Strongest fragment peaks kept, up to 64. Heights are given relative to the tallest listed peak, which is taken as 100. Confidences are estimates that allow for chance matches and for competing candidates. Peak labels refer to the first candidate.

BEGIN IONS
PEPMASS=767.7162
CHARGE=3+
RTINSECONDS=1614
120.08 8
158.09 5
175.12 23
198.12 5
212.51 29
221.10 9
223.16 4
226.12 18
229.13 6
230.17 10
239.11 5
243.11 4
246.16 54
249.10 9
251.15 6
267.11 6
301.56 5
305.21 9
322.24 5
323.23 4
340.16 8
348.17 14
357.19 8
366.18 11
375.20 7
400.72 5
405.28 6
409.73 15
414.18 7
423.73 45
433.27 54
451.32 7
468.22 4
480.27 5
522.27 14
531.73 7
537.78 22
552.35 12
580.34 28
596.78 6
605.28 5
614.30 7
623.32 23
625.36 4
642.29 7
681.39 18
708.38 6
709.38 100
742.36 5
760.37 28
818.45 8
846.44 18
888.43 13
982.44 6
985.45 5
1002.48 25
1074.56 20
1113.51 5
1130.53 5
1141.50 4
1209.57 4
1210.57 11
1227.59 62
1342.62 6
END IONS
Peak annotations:
mz,ion
175.12,y1 +R
246.16,y2 +A
375.20,y3 +E
522.27,y4 +F
623.32,y5 +T
760.37,y6 +H
888.43,y7 +Q
1002.48,y8 +N
1130.53,y9 +Q
1227.59,y10 +P
614.30,y10²⁺
1342.62,y11 +D
433.27,b1 +[TMTpro]-Q
580.34,b2 +F
709.38,b3 +E
846.44,b4 +H
423.73,b4²⁺
480.27,b5²⁺ +L
1074.56,b6 +D
537.78,b6²⁺
158.09,y1-NH3
229.13,y2-NH3
357.19,y3-H2O
742.36,y6-H2O
985.45,y8-NH3
1113.51,y9-NH3
1209.57,y10-H2O
1210.57,y10-NH3
405.28,a1
552.35,a2
681.39,a3
818.45,a4
198.12,int PQ-CO
221.10,int HT-H2O
223.16,int HL-CO
226.12,int PQ
239.11,int HT
243.11,int QN
249.10,int EH-H2O
251.15,int HL
267.11,int EH
340.16,int PQN
366.18,int HLD
414.18,int FEH
468.22,int PQNQ
605.28,int PQNQH
120.08,F immonium
305.21,tag ion
Possible sequences:
  [TMTpro]-QFEHLDPQNQHTFEAR [0.99]
Modified residues: a TMTpro tag on the N-terminus; Theoretical neutral mass: 2300.1259 Da; Error: +0.4 ppm; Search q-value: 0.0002; Organism: Rattus norvegicus; Order not shown by the fragments: none

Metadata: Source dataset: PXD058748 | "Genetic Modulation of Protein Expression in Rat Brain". Organism(s): Rattus norvegicus. Sample details: material: whole brain. Protein digestion was performed with trypsin. The spectra come from Orbitrap Fusion, and fragmentation was by HCD.